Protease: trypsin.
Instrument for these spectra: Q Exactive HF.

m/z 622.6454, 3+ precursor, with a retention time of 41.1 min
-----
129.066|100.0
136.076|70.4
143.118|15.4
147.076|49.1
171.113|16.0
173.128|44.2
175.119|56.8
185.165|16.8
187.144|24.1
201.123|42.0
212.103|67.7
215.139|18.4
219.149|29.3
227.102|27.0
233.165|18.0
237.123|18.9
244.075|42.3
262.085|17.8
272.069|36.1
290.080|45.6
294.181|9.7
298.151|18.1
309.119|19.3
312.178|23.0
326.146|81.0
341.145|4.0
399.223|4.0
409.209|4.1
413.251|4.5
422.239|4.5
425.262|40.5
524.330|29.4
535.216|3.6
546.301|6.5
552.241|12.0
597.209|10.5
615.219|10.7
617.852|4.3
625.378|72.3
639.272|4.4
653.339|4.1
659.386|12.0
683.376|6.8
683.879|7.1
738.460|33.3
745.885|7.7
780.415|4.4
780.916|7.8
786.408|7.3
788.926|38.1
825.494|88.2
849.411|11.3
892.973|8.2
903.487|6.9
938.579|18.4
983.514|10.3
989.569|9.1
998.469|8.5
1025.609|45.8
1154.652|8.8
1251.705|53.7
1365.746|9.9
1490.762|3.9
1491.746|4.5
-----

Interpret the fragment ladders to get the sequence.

In neutral form, the 3+ precursor at m/z 622.6454 has a mass of 1864.914 Da.

Here is the y series, read from the C-terminus and starting from water plus a proton (19.018):
y1 175.119: +156.101 = R
y2 312.178: +137.059 = H
y3 425.262: +113.084 = L/I
y4 524.330: +99.068 = V
y5 625.378: +101.048 = T
y6 738.460: +113.082 = L/I
y7 825.494: +87.034 = S
y8 938.579: +113.085 = L/I
y9 1025.609: +87.030 = S
y10 1154.652: +129.043 = E
y11 1251.705: +97.053 = P
y12 1365.746: +114.041 = N
Between the last y ion and the whole peptide (MH+): 500.18 = residues not identified by this step

Reading the b ions from the N-terminus, with a proton (1.007) as the start:
b2 290.080: +289.073 = a gap that may be C(+57.02) + E (this step gives no order)
b 615.219: +325.139 = residues not identified by this step

Between the cleavages of b 290.080 and y 1365.746, by the precursor mass: 211.10 = a gap that may be N + P (this step gives no order)

These singly charged ions give only part of the sequence: (289.073 Da)(211.10 Da)NPESLSLTVLHR. L = Leu or Ile.

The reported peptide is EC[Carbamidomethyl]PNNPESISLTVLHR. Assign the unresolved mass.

- EC[Carbamidomethyl]: calculated 289.073, observed 289.073
- PN: calculated 211.096, observed 211.10
The whole peptide comes to 1864.910 Da, against 1864.914 measured.

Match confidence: 99%
What each peak is:
y1+: 175.119
y2+: 312.178
y3+: 425.262
y4+: 524.330
y5+: 625.378
y6+: 738.460
y7+: 825.494
y7++: 413.251
y8+: 938.579
y9+: 1025.609
y10+: 1154.652
y11+: 1251.705
y12+: 1365.746
y12++: 683.376
y14++: 788.926
b2+: 290.080
b5+: 615.219
y14-NH3++: 780.415
b2-H2O+: 272.069
b5-H2O+: 597.209
a2+: 262.085
internal SI-CO: 173.128
internal LT-CO: 187.144
internal SI: 201.123
internal PN: 212.103
internal LT: 215.139
internal PE: 227.102
internal PNN: 326.146
internal NPE: 341.145
internal PNNPE: 552.241
internal PNNPES: 639.272
y12++ iso1: 683.879
y14-NH3++ iso1: 780.916